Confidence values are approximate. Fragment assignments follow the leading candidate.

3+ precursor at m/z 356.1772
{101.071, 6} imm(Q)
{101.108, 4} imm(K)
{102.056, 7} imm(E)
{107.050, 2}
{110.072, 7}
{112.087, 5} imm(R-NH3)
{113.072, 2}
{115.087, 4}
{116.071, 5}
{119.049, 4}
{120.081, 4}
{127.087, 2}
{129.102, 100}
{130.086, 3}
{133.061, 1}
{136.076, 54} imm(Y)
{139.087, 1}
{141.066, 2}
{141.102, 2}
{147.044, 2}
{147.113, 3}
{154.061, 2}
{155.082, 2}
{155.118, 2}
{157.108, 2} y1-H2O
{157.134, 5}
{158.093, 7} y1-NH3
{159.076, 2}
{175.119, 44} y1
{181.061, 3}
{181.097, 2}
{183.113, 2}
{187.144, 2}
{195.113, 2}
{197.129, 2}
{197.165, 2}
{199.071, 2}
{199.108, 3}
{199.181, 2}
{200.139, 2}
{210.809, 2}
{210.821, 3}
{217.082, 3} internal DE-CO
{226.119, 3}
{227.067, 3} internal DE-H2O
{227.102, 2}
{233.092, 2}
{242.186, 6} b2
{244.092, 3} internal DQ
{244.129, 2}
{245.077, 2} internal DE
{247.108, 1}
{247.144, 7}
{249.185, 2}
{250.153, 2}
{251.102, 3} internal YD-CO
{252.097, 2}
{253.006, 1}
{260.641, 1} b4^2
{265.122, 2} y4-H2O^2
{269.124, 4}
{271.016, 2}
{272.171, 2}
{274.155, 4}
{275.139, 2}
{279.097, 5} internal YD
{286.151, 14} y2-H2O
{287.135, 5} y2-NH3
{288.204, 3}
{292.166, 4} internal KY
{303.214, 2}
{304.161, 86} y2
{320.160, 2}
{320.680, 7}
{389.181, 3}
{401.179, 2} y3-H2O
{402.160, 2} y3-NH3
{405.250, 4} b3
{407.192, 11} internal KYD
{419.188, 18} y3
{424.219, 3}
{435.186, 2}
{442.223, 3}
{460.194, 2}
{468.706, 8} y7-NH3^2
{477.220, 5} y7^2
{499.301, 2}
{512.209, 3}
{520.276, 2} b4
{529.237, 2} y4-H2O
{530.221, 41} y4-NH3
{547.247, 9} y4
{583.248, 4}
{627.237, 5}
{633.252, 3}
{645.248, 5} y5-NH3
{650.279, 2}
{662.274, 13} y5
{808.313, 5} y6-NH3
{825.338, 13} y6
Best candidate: LKYDQDER (99%)
Calculated mass: 1065.5091 Da; Share of listed intensity explained: 60%; Bonds covered: 7 of 7; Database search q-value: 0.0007

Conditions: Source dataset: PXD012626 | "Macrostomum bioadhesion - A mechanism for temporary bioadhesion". Material from Macrostomum lignano was analysed. Sample conditions: strain: DV1. The digest was prepared with trypsin. Fragment spectra were generated by HCD and measured on Q Exactive.